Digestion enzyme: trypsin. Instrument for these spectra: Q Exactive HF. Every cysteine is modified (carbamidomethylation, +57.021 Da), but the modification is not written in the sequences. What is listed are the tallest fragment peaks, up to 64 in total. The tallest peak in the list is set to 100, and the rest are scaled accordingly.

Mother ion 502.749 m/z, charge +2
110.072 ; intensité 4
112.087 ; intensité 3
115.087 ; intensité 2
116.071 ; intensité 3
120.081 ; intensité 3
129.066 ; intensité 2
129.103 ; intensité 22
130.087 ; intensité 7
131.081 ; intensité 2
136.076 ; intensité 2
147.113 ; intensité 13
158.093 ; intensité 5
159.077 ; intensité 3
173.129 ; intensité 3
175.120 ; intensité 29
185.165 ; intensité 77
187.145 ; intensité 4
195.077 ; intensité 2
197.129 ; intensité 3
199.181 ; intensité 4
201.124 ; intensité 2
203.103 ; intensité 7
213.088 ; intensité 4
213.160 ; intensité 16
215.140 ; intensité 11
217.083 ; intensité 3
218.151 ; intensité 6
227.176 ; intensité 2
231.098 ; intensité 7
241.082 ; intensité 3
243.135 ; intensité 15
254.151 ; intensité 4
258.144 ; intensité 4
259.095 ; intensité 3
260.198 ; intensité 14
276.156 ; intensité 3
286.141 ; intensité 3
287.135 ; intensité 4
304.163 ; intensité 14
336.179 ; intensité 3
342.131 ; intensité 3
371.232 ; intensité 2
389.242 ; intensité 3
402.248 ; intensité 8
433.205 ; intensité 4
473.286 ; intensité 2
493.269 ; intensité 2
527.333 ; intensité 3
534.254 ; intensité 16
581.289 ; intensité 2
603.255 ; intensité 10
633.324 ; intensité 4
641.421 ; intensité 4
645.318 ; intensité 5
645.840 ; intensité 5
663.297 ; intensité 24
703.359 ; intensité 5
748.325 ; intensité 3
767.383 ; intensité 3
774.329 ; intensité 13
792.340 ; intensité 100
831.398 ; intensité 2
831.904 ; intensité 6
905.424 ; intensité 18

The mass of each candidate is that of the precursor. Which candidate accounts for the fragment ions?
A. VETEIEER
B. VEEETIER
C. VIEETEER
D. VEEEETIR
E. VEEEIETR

VIEETEER, labeled C. Series b and y, matched ions: 4 for A, 3 for B, 8 for C, 2 for D and 2 for E.

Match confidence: 0.99
Identified fragments:
ion	m/z
y6+	792.340
a2+	185.165
y1+	175.120
y5+	663.297
y7+	905.424
b2+	213.160
y4+	534.254
int. IE	243.135
y2+	304.163
y6-H2O+	774.329
int. IE-CO	215.140
int. ET	231.098
int. ET-CO	203.103
y1-NH3+	158.093
y2-NH3+	287.135
int. ET-H2O	213.088
y3+	433.205
int. EE	259.095
int. EE-H2O	241.082
imm(R-NH3)	112.087